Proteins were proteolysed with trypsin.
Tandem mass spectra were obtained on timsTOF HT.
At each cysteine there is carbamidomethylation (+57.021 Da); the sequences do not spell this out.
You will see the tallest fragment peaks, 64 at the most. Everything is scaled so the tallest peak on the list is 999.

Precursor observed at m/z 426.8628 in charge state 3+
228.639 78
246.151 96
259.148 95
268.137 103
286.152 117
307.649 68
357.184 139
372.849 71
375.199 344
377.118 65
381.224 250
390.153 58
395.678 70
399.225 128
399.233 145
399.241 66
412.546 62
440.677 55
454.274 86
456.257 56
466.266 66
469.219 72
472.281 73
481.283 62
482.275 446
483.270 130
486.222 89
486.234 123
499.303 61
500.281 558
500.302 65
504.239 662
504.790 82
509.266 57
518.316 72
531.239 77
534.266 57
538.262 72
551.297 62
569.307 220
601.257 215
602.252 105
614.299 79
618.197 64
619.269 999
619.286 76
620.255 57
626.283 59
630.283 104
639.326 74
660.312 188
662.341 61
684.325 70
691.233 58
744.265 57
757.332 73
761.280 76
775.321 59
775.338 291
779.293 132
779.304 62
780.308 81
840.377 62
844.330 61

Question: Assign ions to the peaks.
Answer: 268.137 = b2-H2O | 286.152 = b2 | 357.184 = y3-H2O | 375.199 = y3 | 381.224 = b3-H2O | 390.153 = y6²⁺ | 399.233 = b3 | 440.677 = y7²⁺ | 482.275 = b4-H2O | 486.234 = y4-H2O | 500.281 = b4 | 504.239 = y4 | 601.257 = y5-H2O | 619.269 = y5 | 660.312 = b5 | 757.332 = b6-H2O | 761.280 = y6-H2O | 775.338 = b6 | 779.304 = y6

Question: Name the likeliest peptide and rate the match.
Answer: ERITCDEEAR - 99%

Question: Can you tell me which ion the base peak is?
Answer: The peak at m/z 619.269 is y5: the last 5 residues (DEEAR), charge 1+.

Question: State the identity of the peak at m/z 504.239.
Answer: The m/z 504.239 peak is y4, meaning the last 4 residues (EEAR), charge 1+.

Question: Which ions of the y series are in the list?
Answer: y3, y4, y5, y6 and y7.